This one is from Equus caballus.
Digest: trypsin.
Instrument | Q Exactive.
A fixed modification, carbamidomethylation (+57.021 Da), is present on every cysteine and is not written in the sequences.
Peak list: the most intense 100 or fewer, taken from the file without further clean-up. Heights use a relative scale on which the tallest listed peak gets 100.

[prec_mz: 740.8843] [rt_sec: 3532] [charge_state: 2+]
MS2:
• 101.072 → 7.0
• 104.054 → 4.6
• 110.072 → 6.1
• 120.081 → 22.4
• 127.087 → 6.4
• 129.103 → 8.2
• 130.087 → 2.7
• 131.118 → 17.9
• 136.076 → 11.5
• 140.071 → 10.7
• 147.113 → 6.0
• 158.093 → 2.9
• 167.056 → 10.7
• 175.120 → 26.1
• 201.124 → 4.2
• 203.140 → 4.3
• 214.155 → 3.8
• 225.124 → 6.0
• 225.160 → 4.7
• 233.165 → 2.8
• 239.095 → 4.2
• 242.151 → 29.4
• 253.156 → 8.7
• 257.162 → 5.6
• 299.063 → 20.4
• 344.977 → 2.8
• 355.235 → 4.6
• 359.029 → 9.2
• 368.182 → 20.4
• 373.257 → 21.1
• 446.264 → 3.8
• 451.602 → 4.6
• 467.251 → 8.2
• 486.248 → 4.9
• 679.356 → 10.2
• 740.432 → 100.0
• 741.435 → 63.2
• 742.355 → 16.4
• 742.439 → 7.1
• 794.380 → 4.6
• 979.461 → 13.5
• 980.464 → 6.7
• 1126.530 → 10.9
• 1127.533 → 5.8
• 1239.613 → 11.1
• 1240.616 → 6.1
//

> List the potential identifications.
LQLFGQDFSQAAR (almost certain, 99%)

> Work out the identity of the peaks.
- immonium Q, 101.072
- immonium F, 120.081
- y1-NH3, 158.093
- y1, 175.120
- a2, 214.155
- b2-NH3, 225.124
- b2, 242.151
- b3, 355.235
- y6, 679.356
- y7, 794.380
- y9, 979.461
- y9 iso1, 980.464
- y10, 1126.530
- y10 iso1, 1127.533
- y11, 1239.613
- y11 iso1, 1240.616

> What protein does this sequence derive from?
Rho GTPase activating protein 45 (ARHGAP45, F7DGP4), residues 757 to 769.

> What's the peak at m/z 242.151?
The peak at m/z 242.151 comes from b2, that is, the first 2 residues (LQ), charge 1+.